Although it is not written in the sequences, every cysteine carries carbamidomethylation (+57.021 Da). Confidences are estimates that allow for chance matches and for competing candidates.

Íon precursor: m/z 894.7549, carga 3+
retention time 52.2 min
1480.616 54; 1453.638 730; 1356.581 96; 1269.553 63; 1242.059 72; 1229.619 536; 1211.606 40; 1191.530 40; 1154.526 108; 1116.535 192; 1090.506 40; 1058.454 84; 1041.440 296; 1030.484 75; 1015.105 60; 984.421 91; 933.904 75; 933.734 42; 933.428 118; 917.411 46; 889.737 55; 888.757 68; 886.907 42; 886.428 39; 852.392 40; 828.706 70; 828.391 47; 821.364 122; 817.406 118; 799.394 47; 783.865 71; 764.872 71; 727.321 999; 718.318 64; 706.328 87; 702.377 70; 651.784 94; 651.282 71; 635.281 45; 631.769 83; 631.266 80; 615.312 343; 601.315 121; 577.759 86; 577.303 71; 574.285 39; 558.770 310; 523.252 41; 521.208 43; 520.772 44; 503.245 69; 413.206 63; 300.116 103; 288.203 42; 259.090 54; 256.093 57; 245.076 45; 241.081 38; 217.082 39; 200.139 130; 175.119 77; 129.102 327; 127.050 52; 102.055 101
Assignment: AKTSDAKDPMAIPSDLGYDENCKR - 99%
Elemental formula: C111H180N32O41S2 | Theoretical neutral mass: 2681.2425 Da | Cleavages seen: 17 of 23 | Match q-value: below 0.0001 | Measured neutral mass: 2681.243 Da
Marked peaks:
1480.616 54 "?"; 1453.638 730 "y12"; 1356.581 96 "y11"; 1269.553 63 "y10"; 1242.059 72 "y22^2+"; 1229.619 536 "b12"; 1211.606 40 "b12-H2O"; 1191.530 40 "y21^2+"; 1154.526 108 "y9"; 1116.535 192 "b11"; 1090.506 40 "y19^2+"; 1058.454 84 "?"; 1041.440 296 "y8"; 1030.484 75 "?"; 1015.105 60 "?"; 984.421 91 "y7"; 933.904 75 "?"; 933.734 42 "?"; 933.428 118 "y16^2+"; 917.411 46 "?"; 889.737 55 "?"; 888.757 68 "parent-H2O^3+"; 886.907 42 "?"; 886.428 39 "?"; 852.392 40 "?"; 828.706 70 "?"; 828.391 47 "?"; 821.364 122 "y6"; 817.406 118 "b8"; 799.394 47 "b8-H2O"; 783.865 71 "y13^2+"; 764.872 71 "b15^2+"; 727.321 999 "y12^2+"; 718.318 64 "y12-H2O^2+"; 706.328 87 "y5"; 702.377 70 "b7"; 651.784 94 "?"; 651.282 71 "?"; 635.281 45 "y10^2+"; 631.769 83 "?"; 631.266 80 "?"; 615.312 343 "b12^2+"; 601.315 121 "?"; 577.759 86 "?"; 577.303 71 "?"; 574.285 39 "b6"; 558.770 310 "b11^2+"; 523.252 41 "b10^2+"; 521.208 43 "?"; 520.772 44 "?"; 503.245 69 "b5"; 413.206 63 "int(IPSD)"; 300.116 103 "?"; 288.203 42 "?"; 259.090 54 "?"; 256.093 57 "?"; 245.076 45 "int(DE)"; 241.081 38 "?"; 217.082 39 "int(DE-CO)"; 200.139 130 "b2"; 175.119 77 "y1"; 129.102 327 "?"; 127.050 52 "?"; 102.055 101 "Imm-E"

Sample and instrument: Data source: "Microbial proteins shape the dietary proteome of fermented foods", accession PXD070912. Experimental condition: material: tempeh; extract: SDS lysate, S-Trap tryptic peptides. Peptides were produced with trypsin as the protease. The spectra come from Orbitrap Exploris 480, and fragmentation was by HCD.